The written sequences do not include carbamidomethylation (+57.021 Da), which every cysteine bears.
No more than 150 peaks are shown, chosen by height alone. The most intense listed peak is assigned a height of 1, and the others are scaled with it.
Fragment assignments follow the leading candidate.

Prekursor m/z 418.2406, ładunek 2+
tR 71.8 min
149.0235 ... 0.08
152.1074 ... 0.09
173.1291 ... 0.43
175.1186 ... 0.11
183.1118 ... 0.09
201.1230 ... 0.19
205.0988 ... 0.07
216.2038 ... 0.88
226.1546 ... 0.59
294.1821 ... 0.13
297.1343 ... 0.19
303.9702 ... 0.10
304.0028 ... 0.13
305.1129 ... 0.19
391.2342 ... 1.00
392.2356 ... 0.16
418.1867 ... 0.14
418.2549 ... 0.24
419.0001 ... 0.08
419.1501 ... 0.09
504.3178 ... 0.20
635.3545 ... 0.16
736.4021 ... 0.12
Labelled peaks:
mz,ion
294.18,y_2 +KF
391.23,y_3 +P
504.32,y_4 +I
635.35,y_5 +M
736.40,y_6 +T
201.12,b_2 +VT
183.11,b_2-H2O
173.13,a_2
226.15,int. PK
392.24,y_3 isotope
Possible peptides: {"VTMIPKF": "confident"}
PTMs: none | Chemical formula: C40H66N8O9S | Precursor mass error: -0.8 ppm | Intensity explained: 56% | Backbone bonds with an ion: 5 of 6 | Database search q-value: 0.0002 | Protein match: Armadillo repeat containing 10 (ARMC10, A0ABI0NM64) | Residues: 301-307 | Taxon: Bos taurus | Observed mass: 834.467 Da | Stretches of unproven order: K6-F7

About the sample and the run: In terms of species, the sample is from Bos taurus. Experimental condition: material: hypothalamic arcuate nucleus. Cleaved with trypsin. The spectra come from Q Exactive HF, and fragmentation was by HCD.